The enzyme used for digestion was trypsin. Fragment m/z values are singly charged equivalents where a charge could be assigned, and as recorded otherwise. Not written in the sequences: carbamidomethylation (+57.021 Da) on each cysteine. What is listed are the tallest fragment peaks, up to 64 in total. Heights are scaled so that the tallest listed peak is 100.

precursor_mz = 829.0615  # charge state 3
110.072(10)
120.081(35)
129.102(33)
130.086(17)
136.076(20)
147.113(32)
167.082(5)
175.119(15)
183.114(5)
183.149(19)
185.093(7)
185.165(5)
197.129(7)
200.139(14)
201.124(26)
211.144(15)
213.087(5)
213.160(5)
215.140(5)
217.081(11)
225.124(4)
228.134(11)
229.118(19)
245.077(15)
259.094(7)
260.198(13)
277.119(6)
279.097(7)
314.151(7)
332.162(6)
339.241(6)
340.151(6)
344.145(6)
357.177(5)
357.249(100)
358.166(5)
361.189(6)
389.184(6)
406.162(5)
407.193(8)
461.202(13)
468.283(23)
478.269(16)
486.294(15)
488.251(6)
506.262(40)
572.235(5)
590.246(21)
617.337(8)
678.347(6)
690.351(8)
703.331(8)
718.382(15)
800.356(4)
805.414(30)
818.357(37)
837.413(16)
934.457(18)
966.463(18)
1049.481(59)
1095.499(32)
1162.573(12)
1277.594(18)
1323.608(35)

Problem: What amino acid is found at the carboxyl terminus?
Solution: Lysine (K).

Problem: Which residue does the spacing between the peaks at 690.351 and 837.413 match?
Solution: gap=147.062; residue=phenylalanine (F); residue mass=147.068

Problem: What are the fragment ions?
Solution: 120.081 [F immonium]; 129.102 [y(1)-H2O]; 130.086 [y(1)-NH3]; 136.076 [Y immonium]; 147.113 [y(1)]; 167.082 [PS-H2O internal]; 183.149 [PL-CO internal]; 185.093 [PS internal]; 197.129 [VP internal]; 201.124 [LD-CO internal]; 211.144 [PL internal]; 217.081 [ES internal]; 229.118 [LD internal]; 245.077 [DE internal]; 259.094 [EE internal]; 260.198 [y(2)]; 277.119 [FE internal]; 279.097 [YD internal]; 314.151 [PSF-H2O internal]; 332.162 [PSF internal]; 339.241 [y(3)-H2O]; 344.145 [DID internal]; 357.249 [y(3)]; 389.184 [b(3)-H2O]; 406.162 [FEE internal]; 407.193 [b(3)]; 461.202 [PSFE internal]; 468.283 [y(4)-H2O]; 478.269 [a(4)]; 486.294 [y(4)]; 488.251 [b(4)-H2O]; 506.262 [b(4)]; 590.246 [PSFEE internal]; 617.337 [y(5)]; 690.351 [b(6)]; 703.331 [PSFEEL internal]; 718.382 [y(6)]; 805.414 [y(7)]; 837.413 [b(7)]; 934.457 [y(8)]; 966.463 [b(8)]; 1049.481 [y(9)]; 1095.499 [b(9)]; 1162.573 [y(10)]; 1277.594 [y(11)]; 1323.608 [b(11)]

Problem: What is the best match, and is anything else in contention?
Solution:
* KYDVPSFEELDIDESTMEPLK | confident

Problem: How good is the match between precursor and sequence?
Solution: theoretical_mz=829.0612; error=+0.4 ppm.

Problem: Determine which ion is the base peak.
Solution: m/z 357.249 is assigned as y(3), that is, the last 3 residues (PLK), charge 1+.

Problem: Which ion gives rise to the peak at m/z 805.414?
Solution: m/z: 805.414 | Ion: y(7) | Description: the last 7 residues (STMEPLK), charge 1+

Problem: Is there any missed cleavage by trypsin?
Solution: The count is 1, after K1.